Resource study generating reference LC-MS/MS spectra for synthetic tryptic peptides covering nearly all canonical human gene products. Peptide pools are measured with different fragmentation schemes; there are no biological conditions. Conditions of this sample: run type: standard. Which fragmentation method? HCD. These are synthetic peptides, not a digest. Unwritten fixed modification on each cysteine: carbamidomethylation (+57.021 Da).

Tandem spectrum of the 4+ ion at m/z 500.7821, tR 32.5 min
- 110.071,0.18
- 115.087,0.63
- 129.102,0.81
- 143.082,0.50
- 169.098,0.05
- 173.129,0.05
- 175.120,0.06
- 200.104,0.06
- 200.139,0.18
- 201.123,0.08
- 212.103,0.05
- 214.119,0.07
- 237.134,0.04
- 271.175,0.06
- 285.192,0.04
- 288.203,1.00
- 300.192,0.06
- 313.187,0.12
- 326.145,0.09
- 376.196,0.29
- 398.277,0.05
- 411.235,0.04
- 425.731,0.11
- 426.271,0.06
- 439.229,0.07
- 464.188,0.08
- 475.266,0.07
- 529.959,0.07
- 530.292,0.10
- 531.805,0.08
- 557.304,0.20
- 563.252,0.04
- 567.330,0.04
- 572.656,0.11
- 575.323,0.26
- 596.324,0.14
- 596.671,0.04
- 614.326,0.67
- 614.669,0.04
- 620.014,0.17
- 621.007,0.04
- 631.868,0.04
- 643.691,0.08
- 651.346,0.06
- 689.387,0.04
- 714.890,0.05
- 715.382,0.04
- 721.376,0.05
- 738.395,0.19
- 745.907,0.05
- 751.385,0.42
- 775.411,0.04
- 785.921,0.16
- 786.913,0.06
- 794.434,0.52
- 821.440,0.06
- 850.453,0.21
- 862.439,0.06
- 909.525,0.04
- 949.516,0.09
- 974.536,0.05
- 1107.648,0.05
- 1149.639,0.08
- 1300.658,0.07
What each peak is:
175.12	y1+ +R
288.20	y2+ +L
557.30	y5+ +PGD
614.33	y6+ +G
751.39	y7+ +H
376.20	y7++
850.45	y8+ +V
425.73	y8++
949.52	y9+ +V
475.27	y9++
531.81	y10++ +L
1149.64	y11+ +S
575.32	y11++
631.87	y12++ +L
745.91	y14++ +NN
794.43	y15++ +P
529.96	y15+++
572.66	y16+++ +K
620.01	y18+++ +AA
643.69	y19+++ +A
143.08	b2+ +AA
214.12	b3+ +A
738.40	b8+
271.18	y2-NH3+
785.92	y15-NH3++
115.09	a2+
173.13	internal LS-CO
200.14	internal AK
201.12	internal LS
212.10	internal PN
237.13	internal VH
300.19	internal SLV
326.15	internal PNN
411.24	internal AKPN
439.23	internal PNNL
110.07	Imm-H
530.29	y15+++ isotope
Peptide matches:
1. AAAAKPNNLSLVVHGPGDLR, 99%
Chemical formula: C87H146N28O26
Calculated monoisotopic mass: 1999.0963 Da
Bond coverage: 16 of 19